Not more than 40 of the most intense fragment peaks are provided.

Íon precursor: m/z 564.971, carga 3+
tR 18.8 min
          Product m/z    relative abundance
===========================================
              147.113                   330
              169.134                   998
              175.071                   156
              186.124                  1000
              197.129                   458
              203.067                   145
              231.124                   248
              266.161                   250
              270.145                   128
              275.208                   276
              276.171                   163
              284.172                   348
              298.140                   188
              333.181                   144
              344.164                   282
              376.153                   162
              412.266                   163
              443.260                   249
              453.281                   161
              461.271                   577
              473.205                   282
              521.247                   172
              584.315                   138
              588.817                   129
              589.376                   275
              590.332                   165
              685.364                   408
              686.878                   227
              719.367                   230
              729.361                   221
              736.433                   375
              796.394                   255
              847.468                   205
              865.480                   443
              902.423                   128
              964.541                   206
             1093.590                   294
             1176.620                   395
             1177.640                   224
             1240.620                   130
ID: AGKPVM(ox)EVEFKGEKK, almost certain, 99%
Chemical formula: C75H125N19O23S | Matched intensity: 41% | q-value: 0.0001 | Precursor neutral mass: 1691.891 Da
Fragment annotation: {"y1": 147.11, "y2": 275.21, "internal PVM(ox)": 344.16, "internal VM(ox)E": 376.15, "y4-H2O": 443.26, "b5": 453.28, "y4": 461.27, "internal PVM(ox)E": 473.21, "b7": 729.36, "y6": 736.43, "y7-H2O": 847.47, "y7": 865.48, "y8": 964.54, "y9": 1093.59, "y10-CH4SO": 1176.62, "y10": 1240.62}

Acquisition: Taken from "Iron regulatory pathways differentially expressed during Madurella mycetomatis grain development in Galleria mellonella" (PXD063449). Source species: Madurella mycetomatis. Mycelia grown 7 days in iron-deplete medium, ground in liquid nitrogen, SDS lysis, FASP tryptic digest; 250 ng peptides on Dionex RSLCnano with Q Exactive, 2 h 13 min gradient, Top15 DDA; Proteome Discoverer search. Experimental condition: strain: MM55; material: mycelia; treatment: iron limitation; time: 7 days; medium: iron-deplete yeast nitrogen base with glucose and glutamine, pH 6.5; extract: SDS lysate, FASP tryptic digest. Cleavage enzyme: trypsin. Acquisition details: instrument Q Exactive, fragmentation HCD.